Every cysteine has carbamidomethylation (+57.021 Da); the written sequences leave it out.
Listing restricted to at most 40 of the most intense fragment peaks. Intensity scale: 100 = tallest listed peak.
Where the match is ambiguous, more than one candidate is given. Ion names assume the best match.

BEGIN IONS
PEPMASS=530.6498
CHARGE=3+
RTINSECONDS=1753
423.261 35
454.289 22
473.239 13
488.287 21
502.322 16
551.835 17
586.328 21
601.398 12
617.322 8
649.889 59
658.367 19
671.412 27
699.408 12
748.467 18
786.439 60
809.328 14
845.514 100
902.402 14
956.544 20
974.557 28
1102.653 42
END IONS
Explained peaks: 502.32 (y_4) | 601.40 (y_5 +V) | 748.47 (y_6 +F) | 845.51 (y_7 +P) | 423.26 (y_7^2) | 974.56 (y_8 +E) | 1102.65 (y_9 +K) | 551.84 (y_9^2) | 649.89 (y_11^2 +PV) | 488.29 (b_4) | 956.54 (y_8-H2O) | 473.24 (internal EPFV) | 586.33 (internal PFVEL) | 699.41 (internal PFVELL)
Putative peptide: KYPVKEPFVELLK (0.99)
Elemental formula: C78H124N16O19
Share of listed intensity explained: 72%
Bonds covered: 7 of 12
Measured neutral mass: 1588.928 Da
Order taken from the database: K1-Y2, P3-V4, E10-K13

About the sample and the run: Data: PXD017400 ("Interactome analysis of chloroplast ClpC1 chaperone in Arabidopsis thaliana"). Biological source: Arabidopsis thaliana. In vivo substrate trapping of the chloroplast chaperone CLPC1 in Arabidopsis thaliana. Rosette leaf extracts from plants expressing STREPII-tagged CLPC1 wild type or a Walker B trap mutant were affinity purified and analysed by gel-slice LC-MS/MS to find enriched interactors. Conditions of this sample: material: rosette leaf, StrepTactin affinity eluate. Protease: trypsin. Recorded on Q Exactive.